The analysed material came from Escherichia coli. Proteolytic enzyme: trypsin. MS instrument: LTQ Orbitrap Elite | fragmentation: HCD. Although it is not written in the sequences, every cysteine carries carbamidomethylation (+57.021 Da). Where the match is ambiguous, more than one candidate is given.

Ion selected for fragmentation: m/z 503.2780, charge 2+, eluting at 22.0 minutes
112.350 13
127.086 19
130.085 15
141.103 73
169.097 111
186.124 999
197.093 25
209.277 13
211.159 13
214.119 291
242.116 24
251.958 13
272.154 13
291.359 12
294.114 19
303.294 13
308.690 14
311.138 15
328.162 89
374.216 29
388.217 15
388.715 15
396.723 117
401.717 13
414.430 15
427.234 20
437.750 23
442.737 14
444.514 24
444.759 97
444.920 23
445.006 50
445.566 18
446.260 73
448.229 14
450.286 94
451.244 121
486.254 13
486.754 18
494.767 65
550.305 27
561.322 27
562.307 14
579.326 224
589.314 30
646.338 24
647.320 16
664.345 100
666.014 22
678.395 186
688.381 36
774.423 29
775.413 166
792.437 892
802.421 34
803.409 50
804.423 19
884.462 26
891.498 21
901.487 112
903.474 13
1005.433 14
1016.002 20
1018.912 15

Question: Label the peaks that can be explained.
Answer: y3+ = 450.286; y4+ = 579.326; y5+ = 678.395; y6+ = 792.437; y6++ = 396.723; y7++ = 446.260; b2+ = 214.119; b3+ = 328.162; b4+ = 427.234; y1-NH3+ = 130.085; y4-H2O+ = 561.322; y6-H2O+ = 774.423; y6-NH3+ = 775.413; b2-NH3+ = 197.093; b3-NH3+ = 311.138; a2+ = 186.124; p-NH3++ = 494.767

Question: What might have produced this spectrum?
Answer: NVNVEFRK [firm]

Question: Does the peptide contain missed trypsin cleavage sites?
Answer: 1 skipped, after R7.